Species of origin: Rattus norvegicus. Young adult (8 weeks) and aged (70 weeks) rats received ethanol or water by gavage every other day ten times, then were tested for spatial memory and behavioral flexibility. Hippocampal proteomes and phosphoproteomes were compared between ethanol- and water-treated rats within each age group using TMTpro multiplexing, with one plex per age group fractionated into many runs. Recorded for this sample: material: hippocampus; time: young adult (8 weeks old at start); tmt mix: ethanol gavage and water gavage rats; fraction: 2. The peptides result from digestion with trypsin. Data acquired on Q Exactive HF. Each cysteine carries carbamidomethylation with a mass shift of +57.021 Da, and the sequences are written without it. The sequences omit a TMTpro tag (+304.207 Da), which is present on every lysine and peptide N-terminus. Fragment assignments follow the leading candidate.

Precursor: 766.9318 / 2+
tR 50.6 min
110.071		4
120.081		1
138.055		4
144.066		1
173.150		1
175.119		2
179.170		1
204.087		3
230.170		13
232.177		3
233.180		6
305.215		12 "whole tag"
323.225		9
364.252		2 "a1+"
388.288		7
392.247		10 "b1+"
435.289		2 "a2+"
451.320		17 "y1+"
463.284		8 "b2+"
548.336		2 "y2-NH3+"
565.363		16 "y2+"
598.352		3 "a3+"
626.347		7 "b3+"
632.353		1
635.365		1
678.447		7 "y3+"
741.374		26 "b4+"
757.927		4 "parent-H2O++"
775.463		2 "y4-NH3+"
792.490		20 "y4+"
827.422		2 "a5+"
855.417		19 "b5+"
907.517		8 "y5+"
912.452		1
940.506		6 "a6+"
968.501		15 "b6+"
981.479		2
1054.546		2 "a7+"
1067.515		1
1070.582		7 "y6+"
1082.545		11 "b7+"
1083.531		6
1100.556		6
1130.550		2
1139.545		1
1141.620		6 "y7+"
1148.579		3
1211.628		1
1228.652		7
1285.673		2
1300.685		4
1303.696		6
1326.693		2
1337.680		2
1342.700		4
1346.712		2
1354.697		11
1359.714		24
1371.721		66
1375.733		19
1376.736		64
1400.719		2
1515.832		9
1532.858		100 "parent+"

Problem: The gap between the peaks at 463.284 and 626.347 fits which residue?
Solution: Between the peaks lies a gap of 163.063, matching tyrosine (Y), for which the residue mass is 163.063.

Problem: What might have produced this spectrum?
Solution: SAYDNLNK
Conf.: 99%

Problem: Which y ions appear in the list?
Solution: y1, y2, y3, y4, y5, y6 and y7.

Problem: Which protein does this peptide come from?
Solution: Mitogen-activated protein kinase 1 (Mapk1, P63086), residues 39 to 46.

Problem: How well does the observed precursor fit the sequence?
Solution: Compared with the calculated m/z (766.9319), the error amounts to -0.1 ppm.

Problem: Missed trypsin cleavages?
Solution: None present.